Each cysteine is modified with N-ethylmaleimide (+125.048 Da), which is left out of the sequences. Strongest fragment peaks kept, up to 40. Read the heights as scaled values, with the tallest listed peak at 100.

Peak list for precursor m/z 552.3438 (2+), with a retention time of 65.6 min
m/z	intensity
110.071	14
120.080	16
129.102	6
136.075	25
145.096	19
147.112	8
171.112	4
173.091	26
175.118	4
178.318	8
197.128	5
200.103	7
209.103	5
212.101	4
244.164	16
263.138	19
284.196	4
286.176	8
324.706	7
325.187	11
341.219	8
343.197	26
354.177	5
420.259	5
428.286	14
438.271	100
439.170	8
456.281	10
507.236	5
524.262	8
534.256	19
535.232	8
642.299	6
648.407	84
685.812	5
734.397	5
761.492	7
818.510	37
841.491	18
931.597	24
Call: TALGIPIPPPK (near certain, 99%)
PTMs: none | Molecular formula: C53H90N12O13 | Monoisotopic mass: 1102.6750 Da | Share of listed intensity explained: 69% | Bonds covered: 8 of 10 | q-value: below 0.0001 | Observed mass: 1102.673 Da | Stretches of unproven order: T1-A2, P6-I7
Peak annotations:
y4 438.27
y6 648.41
y8 818.51
b4 343.20
b2 173.09
y9 931.60
a2 145.10
y2 244.16
a5 428.29
b4-H2O 325.19
b5 456.28
y1 147.11
b3 286.18
y3 341.22
y7 761.49
y6++ 324.71
y1-H2O 129.10
y4-H2O 420.26
int. LG 171.11
int. LGI 284.20

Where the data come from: Species listed for the study: Yarrowia lipolytica and Rhodotorula toruloides. Conditions of this sample: strain: IFO0880; material: cells; method: label-free data-dependent acquisition, Orbitrap Fusion Lumos. Digestion of the proteins employed trypsin. The peptide ions were fragmented by HCD.